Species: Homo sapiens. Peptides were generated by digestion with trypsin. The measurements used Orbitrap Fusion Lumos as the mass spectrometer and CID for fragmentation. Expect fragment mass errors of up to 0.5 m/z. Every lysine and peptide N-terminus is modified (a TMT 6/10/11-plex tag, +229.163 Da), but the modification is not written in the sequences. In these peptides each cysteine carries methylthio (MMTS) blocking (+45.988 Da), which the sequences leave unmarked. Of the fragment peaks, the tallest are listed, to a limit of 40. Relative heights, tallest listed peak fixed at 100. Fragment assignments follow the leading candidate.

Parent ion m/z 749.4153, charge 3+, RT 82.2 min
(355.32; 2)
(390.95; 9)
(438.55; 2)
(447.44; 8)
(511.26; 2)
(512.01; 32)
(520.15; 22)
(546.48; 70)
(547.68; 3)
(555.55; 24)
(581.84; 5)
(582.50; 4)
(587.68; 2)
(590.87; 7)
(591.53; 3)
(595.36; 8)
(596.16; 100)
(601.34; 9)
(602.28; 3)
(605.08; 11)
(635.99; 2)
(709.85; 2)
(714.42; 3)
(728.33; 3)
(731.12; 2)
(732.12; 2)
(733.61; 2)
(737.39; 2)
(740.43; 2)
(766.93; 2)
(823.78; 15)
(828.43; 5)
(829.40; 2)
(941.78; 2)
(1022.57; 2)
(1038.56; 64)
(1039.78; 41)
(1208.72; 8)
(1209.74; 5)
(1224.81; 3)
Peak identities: 355.32 (b4++); 390.95 (b5++); 447.44 (b6++); 512.01 (b7++); 520.15 (y9++); 546.48 (b8-H2O++); 555.55 (b8++); 595.36 (b3); 601.34 (y5); 602.28 (y5 isotope); 605.08 (b9++); 714.42 (y6); 823.78 (b13++); 828.43 (y7); 829.40 (y7 isotope); 1022.57 (b7); 1038.56 (y9); 1208.72 (b9); 1209.74 (b9 isotope); 1224.81 (y11)
Likeliest peptide: LDHNALESVPLNLPESLR, 99%
Mods: only the fixed ones; Elemental formula: C96[13C]4H165N26[15N]O31; Monoisotopic mass: 2245.2269 Da; Mass error: -1.3 ppm; Matched intensity: 62%; Bond coverage: 10 of 17; Observed mass: 2245.224 Da; Peptide ends: one end was not made by the enzyme